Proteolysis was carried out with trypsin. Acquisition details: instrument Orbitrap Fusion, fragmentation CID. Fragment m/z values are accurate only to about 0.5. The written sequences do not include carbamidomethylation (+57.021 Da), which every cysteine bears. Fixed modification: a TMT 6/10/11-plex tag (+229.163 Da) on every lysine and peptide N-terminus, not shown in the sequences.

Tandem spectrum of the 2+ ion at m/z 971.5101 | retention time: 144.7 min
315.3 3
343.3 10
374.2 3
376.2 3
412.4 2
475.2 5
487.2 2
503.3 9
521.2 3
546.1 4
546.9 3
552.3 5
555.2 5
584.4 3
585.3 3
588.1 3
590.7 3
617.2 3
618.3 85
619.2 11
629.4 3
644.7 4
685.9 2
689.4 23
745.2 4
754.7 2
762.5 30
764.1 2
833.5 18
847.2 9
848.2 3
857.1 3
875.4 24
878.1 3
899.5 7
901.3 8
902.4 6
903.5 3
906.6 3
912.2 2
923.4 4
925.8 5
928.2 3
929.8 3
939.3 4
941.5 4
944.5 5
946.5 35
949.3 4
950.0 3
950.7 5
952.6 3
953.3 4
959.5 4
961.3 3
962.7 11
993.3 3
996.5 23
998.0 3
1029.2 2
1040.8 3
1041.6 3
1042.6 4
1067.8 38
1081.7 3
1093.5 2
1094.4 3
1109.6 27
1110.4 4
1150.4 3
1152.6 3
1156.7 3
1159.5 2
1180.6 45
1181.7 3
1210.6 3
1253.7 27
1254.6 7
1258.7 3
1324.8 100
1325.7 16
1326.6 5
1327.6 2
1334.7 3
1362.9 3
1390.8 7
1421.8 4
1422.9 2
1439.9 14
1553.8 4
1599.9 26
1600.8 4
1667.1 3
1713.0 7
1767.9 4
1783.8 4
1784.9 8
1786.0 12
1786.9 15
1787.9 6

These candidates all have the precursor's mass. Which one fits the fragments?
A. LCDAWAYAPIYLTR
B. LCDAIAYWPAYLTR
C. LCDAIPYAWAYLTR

Candidate A. Ion types: b and y; matched: 21 for A, 14 for B and 14 for C.

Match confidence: 99%
Fragment ions:
a1: 315.3
b1: 343.3
b2: 503.3
y4: 552.3
b3: 618.3
b3 iso1: 619.2
b4: 689.4
y6: 762.5
y7: 833.5
b5: 875.4
b6: 946.5
parent-H2O++: 962.7
y8: 996.5
y9: 1067.8
b7: 1109.6
a8: 1152.6
b8: 1180.6
b8 iso1: 1181.7
y10: 1253.7
y10 iso1: 1254.6
y11: 1324.8
y11 iso1: 1325.7
b10: 1390.8
y12-H2O: 1421.8
y12-H2O iso1: 1422.9
y12: 1439.9
b11: 1553.8
y13: 1599.9
y13 iso1: 1600.8
b13: 1767.9